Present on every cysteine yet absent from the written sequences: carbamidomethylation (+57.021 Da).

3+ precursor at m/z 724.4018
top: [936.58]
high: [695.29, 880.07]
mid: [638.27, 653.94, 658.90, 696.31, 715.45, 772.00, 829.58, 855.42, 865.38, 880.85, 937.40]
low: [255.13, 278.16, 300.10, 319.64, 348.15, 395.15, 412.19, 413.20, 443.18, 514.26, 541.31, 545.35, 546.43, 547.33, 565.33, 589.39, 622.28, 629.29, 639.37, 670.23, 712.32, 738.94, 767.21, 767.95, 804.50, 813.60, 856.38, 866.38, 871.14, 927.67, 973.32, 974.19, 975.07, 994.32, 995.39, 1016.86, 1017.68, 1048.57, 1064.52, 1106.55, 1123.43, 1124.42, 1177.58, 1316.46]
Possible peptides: {"YK[Label:13C(6)15N(2)]ITDIIGK[Label:13C(6)15N(2)]EEGIGPENLR[Label:13C(6)15N(4)]": "high"}
Modifications: a heavy SILAC label on K2, a heavy SILAC label on K9 and a heavy SILAC label on R19; Molecular formula: C77[13C]18H157N17[15N]8O31; Monoisotopic mass: 2170.1844 Da; Error: -0.4 ppm; Share of listed intensity explained: 76%; Bonds covered: 13 of 18; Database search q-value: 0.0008; From protein: Acetyl-CoA carboxylase 1 (ACACA, Q13085); Neutral mass: 2170.184 Da
Annotation: 300.10 -> b2+, 412.19 -> y3+, 413.20 -> b3+, 514.26 -> b4+, 589.39 -> b10++, 629.29 -> b5+, 638.27 -> y5+, 639.37 -> y5+ 13C, 653.94 -> b11++, 658.90 -> y12++, 670.23 -> y18+++, 695.29 -> y6+, 696.31 -> y6+ 13C, 715.45 -> y13++, 738.94 -> b13++, 767.21 -> b14++, 772.00 -> y14++, 829.58 -> y15++, 855.42 -> b7+, 856.38 -> b7+ 13C, 865.38 -> y8+, 866.38 -> y8+ 13C, 880.07 -> y16++, 936.58 -> y17++, 1048.57 -> b9+, 1123.43 -> y10+, 1124.42 -> y10+ 13C, 1177.58 -> b10+

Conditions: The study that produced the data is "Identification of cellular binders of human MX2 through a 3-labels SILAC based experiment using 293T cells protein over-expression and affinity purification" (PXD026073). The sample analysed here came from Homo sapiens. Recorded for this sample: strain: 293T; material: cell lysate; extract: streptavidin affinity purification. The proteins had been digested by trypsin. The data come from LTQ Orbitrap Velos. Low-resolution MS/MS; allow 0.5 m/z on fragment masses.